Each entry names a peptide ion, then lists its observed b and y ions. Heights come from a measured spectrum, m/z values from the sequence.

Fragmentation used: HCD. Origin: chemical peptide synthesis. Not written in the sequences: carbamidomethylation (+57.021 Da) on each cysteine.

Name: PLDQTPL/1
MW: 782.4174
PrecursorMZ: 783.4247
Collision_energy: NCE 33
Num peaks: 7
211.144 30 b2
229.155 72 y2
326.171 100 b3
330.202 12 y3
454.230 79 b4
555.277 74 b5
652.330 4 b6

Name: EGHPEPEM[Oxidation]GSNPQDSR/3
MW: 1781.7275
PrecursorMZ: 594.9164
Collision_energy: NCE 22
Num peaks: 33
175.119 1 y1
262.151 12 y2
301.648 56 y5 2+
324.130 5 b3
358.670 11 y6 2+
377.178 5 y3
388.664 3 b7 2+
402.186 2 y7 2+
421.183 2 b4
430.696 4 y8 2+
462.182 26 b8 2+
490.693 17 b9 2+
504.214 12 y9 2+
505.237 4 y4
534.209 26 b10 2+
550.226 11 b5
591.230 39 b11 2+
602.289 100 y5
617.262 6 y11 2+
639.756 1 b12 2+
647.278 1 b6
703.786 3 b13 2+
716.332 29 y6
730.310 4 y13 2+
761.299 4 b14 2+
776.321 13 b7
803.364 4 y7
860.386 16 y8
923.356 6 b8
980.378 4 b9
1007.421 1 y9
1067.410 5 b10
1181.453 12 b11

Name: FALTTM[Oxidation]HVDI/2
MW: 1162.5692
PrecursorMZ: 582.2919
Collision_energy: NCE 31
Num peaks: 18
132.102 7 y1
219.113 100 b2
247.129 13 y2
332.197 10 b3
416.697 4 y7 2+
433.245 4 b4
473.239 11 y8 2+
483.256 17 y4
516.745 3 b9 2+
630.292 10 y5
681.328 2 b6
731.339 23 y6
818.387 3 b7
832.387 52 y7
917.455 3 b8
945.471 41 y8
1016.508 16 y9
1032.482 3 b9

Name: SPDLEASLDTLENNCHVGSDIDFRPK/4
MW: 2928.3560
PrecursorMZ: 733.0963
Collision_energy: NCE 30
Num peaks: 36
147.113 3 y1
183.117 2 y4 3+
185.092 10 b2
244.166 8 y2
274.171 3 y4 2+
300.119 22 b3
388.227 7 y6 2+
400.267 3 y3
413.203 17 b4
517.767 3 y9 2+
542.246 19 b5
547.335 48 y4
553.595 3 y14 3+
613.283 20 b6
635.831 10 y11 2+
662.362 26 y5
700.315 23 b7
715.846 9 y12 2+
772.867 15 y13 2+
775.446 12 y6
813.399 4 b8
829.889 52 y14 2+
877.422 3 y23 3+
890.473 4 y7
894.410 100 y15 2+
928.426 25 b9
950.952 34 y16 2+
977.505 4 y8
1001.476 26 y17 2+
1029.474 19 b10
1034.526 30 y9
1058.990 36 y18 2+
1115.531 4 y19 2+
1133.595 12 y10
1142.558 3 b11
1270.654 3 y11

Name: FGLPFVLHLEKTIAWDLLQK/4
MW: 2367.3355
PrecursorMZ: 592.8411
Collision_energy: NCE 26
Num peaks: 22
147.113 2 y1
205.097 17 b2
318.181 9 b3
501.340 3 y4
569.998 1 y14 3+
616.366 5 y5
652.044 3 y16 3+
672.880 1 y11 2+
684.394 100 y17 3+
722.089 9 y18 3+
729.422 3 y12 2+
741.096 9 y19 3+
741.417 14 b19 3+
797.951 6 y13 2+
802.446 9 y6
854.493 5 y14 2+
873.483 10 y7
904.027 5 y15 2+
977.562 2 y16 2+
986.567 2 y8
1026.088 3 y17 2+
1087.615 1 y9